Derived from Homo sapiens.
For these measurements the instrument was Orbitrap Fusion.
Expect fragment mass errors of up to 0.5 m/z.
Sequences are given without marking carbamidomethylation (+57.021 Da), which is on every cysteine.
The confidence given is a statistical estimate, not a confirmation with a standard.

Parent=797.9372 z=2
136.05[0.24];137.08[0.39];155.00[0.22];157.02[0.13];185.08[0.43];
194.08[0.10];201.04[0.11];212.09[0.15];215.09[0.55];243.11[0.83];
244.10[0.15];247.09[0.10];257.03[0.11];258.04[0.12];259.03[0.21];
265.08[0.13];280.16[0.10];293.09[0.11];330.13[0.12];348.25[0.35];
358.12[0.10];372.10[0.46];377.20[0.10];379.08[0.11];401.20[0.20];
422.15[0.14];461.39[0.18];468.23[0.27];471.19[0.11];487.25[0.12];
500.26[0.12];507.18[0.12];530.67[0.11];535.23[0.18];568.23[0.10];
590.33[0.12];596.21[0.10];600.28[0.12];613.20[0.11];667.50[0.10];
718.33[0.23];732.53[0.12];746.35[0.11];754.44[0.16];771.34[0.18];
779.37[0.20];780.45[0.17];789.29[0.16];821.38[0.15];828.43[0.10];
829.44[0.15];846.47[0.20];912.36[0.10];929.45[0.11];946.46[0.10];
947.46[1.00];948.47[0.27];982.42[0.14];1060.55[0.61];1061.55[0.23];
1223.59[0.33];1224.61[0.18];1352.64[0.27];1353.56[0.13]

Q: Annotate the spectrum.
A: y1 +K[Label:13C(6)15N(2)] (155.00); y3 +GK[Label:13C(6)15N(2)] (348.25); y4 +I (461.39); y5 +E (590.33); y6 +Q (718.33); y7 +Q (846.47); y8 +T (947.46); y9 +L (1060.55); y9++ (530.67); y10 +Y (1223.59); y11 +E (1352.64); b2 +LE (243.11); b3 +E (372.10); b4 +Y (535.23); y1-H2O (137.08); y3-H2O (330.13); y7-H2O (828.43); y7-NH3 (829.44); y8-H2O (929.45); a2 (215.09); a4 (507.18); imm(Y) (136.05); y8 isotope (948.47); y9 isotope (1061.55); y10 isotope (1224.61); y11 isotope (1353.56)

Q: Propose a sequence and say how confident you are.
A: LEEYLTQQEIGK[Label:13C(6)15N(2)]K[Label:13C(6)15N(2)] [98%]

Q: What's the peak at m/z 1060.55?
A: The ion y9 accounts for m/z 1060.55: the last 9 residues (LTQQEIGKK), charge 1+.

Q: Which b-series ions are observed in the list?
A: b2, b3 and b4.

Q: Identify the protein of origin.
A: Ankyrin repeat and LEM domain-containing protein 2 (ANKLE2, Q86XL3), residues 599 to 611.

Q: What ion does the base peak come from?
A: m/z 947.46 is assigned as y8, that is, the last 8 residues (TQQEIGKK), charge 1+.